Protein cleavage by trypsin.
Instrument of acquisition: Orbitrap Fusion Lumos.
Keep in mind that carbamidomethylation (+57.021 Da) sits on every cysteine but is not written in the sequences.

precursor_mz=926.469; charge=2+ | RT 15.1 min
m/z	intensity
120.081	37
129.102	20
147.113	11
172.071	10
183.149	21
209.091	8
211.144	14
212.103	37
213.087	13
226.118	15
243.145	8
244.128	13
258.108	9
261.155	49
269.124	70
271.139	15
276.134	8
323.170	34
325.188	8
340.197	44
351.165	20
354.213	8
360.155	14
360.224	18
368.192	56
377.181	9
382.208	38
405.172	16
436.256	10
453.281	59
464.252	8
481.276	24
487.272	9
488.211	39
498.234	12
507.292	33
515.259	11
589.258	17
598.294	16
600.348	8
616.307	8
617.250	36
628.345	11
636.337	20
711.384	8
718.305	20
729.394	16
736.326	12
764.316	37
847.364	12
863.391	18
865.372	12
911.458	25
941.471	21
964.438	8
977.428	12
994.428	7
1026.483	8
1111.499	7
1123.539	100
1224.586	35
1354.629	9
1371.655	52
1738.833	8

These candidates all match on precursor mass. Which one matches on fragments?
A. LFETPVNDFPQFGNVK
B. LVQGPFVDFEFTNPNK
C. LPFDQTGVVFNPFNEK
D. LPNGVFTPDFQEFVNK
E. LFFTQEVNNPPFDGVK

D
The matched b and y ions number 4 for A, 4 for B, 3 for C, 18 for D and 3 for E.

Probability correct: 99%
Assignments:
immonium F: 120.081
y1-H2O: 129.102
y1: 147.113
int. NG: 172.071
a2: 183.149
b2: 211.144
int. PN: 212.103
int. PD: 213.087
y2-H2O: 243.145
y2-NH3: 244.128
int. QE: 258.108
y2: 261.155
int. PNG: 269.124
int. NGV: 271.139
int. FQ: 276.134
b3: 325.188
a4: 354.213
int. PDF: 360.155
y3: 360.224
int. PNGV: 368.192
b4: 382.208
a5: 453.281
b5-NH3: 464.252
b5: 481.276
int. PDFQ: 488.211
y4: 507.292
int. PNGVF: 515.259
a6: 600.348
int. PNGVFT: 616.307
b6: 628.345
y5: 636.337
b7-H2O: 711.384
b7: 729.394
y7: 911.458
b9: 941.471
y8: 1026.483
y9: 1123.539
y10: 1224.586
y11-NH3: 1354.629
y11: 1371.655
y15: 1738.833